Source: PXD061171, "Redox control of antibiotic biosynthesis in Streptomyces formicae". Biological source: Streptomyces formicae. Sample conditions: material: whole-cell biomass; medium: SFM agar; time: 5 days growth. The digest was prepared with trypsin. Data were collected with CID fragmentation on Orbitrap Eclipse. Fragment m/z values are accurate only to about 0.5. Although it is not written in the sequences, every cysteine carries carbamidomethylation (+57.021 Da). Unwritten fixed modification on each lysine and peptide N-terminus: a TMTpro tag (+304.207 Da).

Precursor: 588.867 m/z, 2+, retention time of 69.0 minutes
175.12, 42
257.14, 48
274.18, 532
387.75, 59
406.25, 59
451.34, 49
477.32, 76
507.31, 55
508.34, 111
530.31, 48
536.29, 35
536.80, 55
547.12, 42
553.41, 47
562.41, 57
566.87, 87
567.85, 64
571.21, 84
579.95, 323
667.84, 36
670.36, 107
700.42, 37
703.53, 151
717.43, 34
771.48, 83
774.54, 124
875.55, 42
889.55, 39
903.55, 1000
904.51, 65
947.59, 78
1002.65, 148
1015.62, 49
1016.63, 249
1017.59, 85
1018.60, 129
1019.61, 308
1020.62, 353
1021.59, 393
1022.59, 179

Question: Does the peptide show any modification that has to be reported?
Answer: No reportable modification.

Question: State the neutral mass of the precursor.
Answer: Taking the proton mass 1.00728 off the m/z and then multiplying by 2 gives 1175.719 Da.

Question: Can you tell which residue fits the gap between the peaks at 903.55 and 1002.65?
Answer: The spacing of 99.10 matches valine (V), whose residue mass is 99.07.

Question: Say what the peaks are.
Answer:
m/z 175.12: y1
m/z 274.18: y2
m/z 700.42: y6
m/z 771.48: y7
m/z 406.25: b1
m/z 477.32: b2
m/z 703.53: b4
m/z 774.54: b5
m/z 903.55: b6
m/z 1002.65: b7
m/z 257.14: y2-NH3
m/z 562.41: a3
m/z 875.55: a6
m/z 579.95: precursor-H2O 2+
m/z 904.51: b6 13C

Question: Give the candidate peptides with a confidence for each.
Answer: TALLAEVR
Confidence: very high, 99%

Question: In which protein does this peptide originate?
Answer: Cys-tRNA(Pro) deacylase YbaK (KY5_7030, A0A291QKF2), residues 53 to 60.